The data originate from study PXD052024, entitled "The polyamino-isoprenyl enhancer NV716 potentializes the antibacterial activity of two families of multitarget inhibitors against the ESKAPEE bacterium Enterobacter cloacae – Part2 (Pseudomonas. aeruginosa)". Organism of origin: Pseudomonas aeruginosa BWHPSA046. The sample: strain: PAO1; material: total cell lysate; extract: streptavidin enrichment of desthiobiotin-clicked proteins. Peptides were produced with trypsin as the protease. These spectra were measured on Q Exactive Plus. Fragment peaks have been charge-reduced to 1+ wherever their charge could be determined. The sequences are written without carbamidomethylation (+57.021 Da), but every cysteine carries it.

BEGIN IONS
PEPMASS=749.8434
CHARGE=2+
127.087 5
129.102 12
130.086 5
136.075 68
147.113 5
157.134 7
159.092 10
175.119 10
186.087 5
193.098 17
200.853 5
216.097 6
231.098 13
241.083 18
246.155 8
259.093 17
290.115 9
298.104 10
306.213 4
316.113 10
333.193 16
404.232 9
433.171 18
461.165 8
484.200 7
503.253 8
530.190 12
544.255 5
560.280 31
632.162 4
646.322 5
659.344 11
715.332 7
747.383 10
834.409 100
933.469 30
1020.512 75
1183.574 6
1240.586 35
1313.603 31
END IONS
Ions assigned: {"y1+": 147.113, "y2+": 333.193, "y3+": 404.232, "y5+": 646.322, "y6+": 747.383, "y7+": 834.409, "y8+": 933.469, "y9+": 1020.512, "y10+": 1183.574, "y11+": 1240.586, "b2+": 259.093, "b3+": 316.113, "y1-H2O+": 129.102, "y1-NH3+": 130.086, "b2-H2O+": 241.083, "b3-H2O+": 298.104, "b4-H2O+": 461.165, "a2+": 231.098, "internal TN": 216.097, "immonium Y": 136.075, "immonium W": 159.092}
Interpretation: EEGYSVSTNQAWK (prob. 0.99)
PTMs: none
Error: -0.9 ppm
Explained intensity: 70%
Bond coverage: 10 of 12
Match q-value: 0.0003
Observed mass: 1497.672 Da
Residues whose order the peaks leave open: N9-Q10